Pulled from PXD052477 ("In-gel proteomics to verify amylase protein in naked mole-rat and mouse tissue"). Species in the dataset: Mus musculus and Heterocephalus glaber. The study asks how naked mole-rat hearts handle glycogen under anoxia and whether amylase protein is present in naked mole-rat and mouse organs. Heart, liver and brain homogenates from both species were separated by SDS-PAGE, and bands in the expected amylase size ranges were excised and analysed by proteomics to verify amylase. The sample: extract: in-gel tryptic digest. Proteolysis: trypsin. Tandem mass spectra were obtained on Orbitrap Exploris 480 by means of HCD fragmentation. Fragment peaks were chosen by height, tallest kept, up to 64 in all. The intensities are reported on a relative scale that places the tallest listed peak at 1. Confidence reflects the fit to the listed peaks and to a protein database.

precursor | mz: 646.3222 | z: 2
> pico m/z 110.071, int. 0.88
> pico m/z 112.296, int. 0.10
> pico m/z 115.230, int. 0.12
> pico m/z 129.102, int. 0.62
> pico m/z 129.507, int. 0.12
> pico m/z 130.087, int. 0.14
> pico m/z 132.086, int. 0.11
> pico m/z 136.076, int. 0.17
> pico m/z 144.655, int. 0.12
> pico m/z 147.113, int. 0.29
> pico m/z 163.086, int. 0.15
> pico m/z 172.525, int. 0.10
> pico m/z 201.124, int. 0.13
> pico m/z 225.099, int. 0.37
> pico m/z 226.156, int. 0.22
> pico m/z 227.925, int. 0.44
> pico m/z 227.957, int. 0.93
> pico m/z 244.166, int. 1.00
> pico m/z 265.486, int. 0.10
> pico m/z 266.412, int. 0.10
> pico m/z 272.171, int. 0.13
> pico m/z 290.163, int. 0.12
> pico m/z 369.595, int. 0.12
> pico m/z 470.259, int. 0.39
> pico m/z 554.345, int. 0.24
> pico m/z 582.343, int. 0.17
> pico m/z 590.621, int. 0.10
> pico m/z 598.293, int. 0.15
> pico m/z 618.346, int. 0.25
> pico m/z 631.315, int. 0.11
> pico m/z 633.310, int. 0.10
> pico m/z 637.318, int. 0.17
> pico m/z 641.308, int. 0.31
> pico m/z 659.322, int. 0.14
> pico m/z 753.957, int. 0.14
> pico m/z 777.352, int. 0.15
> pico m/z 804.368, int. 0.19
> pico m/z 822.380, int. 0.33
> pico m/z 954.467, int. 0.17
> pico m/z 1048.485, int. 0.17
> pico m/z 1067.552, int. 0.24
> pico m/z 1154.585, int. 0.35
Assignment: HSLASYYPEPK
Estimated confidence: high
PTMs: none | Formula: C60H86N14O18 | Monoisotopic mass: 1290.6245 Da | Error: +4.2 ppm | Explained intensity: 60% | Bond coverage: 7 of 10 | Measured neutral mass: 1290.630 Da
Annotation: 147.113 y1, 244.166 y2, 470.259 y4, 954.467 y8, 1067.552 y9, 1154.585 y10, 225.099 b2, 659.322 b6, 822.380 b7, 1048.485 b9, 129.102 y1-H2O, 130.087 y1-NH3, 226.156 y2-H2O, 641.308 b6-H2O, 804.368 b7-H2O, 637.318 precursor-H2O^2+, 201.124 internal SL, 110.071 imm(H), 136.076 imm(Y)